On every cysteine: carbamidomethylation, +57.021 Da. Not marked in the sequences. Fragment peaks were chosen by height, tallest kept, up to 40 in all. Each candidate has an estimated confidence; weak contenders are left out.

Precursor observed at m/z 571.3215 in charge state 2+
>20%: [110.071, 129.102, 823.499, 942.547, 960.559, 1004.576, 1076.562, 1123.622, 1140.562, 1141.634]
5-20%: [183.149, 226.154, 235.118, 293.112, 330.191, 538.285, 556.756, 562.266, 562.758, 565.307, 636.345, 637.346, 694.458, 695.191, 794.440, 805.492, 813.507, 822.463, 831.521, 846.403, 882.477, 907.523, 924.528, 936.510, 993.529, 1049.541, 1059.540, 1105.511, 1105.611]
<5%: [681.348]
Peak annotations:
* 681.35 = y5
* 794.44 = y6
* 907.52 = y7
* 1004.58 = y8
* 235.12 = b2
* 831.52 = b7
* 960.56 = b8
* 293.11 = y2-H2O
* 330.19 = b3-H2O
* 813.51 = b7-H2O
* 942.55 = b8-H2O
* 1141.63 = prec
* 694.46 = internal PILKNK
* 110.07 = immonium H
Proposed peptides:
1) HPILKNKEY (prob. 99%)
Modified residues: none
Elemental formula: C53H84N14O14
Calculated monoisotopic mass: 1140.6291 Da
Protein match: Pecanex-like protein 2 (PCNX2, A6NKB5)
Stretches of unproven order: K5-K7

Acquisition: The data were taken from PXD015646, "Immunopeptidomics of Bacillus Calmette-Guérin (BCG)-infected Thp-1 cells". Sample preparation did not include digestion with a protease. Recorded on Orbitrap Fusion Lumos.